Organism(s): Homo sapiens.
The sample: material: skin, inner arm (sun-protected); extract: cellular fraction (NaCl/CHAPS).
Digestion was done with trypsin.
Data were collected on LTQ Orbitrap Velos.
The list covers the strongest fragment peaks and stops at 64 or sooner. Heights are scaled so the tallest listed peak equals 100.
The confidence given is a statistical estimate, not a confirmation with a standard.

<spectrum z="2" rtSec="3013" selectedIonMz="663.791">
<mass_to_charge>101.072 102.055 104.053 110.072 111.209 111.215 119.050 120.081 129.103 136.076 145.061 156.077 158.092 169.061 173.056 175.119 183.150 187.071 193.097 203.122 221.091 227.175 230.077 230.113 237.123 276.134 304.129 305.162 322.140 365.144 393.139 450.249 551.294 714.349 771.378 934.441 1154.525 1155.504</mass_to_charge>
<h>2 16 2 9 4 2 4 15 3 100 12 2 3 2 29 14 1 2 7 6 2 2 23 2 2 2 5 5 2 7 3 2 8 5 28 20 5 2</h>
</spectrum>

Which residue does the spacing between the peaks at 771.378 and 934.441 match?
The step is 163.063; tyrosine (Y) has residue mass 163.063 and matches it.

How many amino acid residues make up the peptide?
11 residues in total.

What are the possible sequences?
[+43.0058]-EGYYGYTGAFR
Posterior probability: 90%

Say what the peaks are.
102.055 imm E, 120.081 imm F, 136.076 imm Y, 145.061 a1, 158.092 y1-NH3, 173.056 b1, 175.119 y1, 193.097 internal GY-CO, 221.091 internal GY, 230.077 b2, 230.113 internal TGA, 276.134 internal GAF, 304.129 internal GYT-H2O, 305.162 y2-NH3, 322.140 internal GYT, 365.144 a3, 393.139 b3, 450.249 y4, 551.294 y5, 771.378 y7, 934.441 y8, 1154.525 y10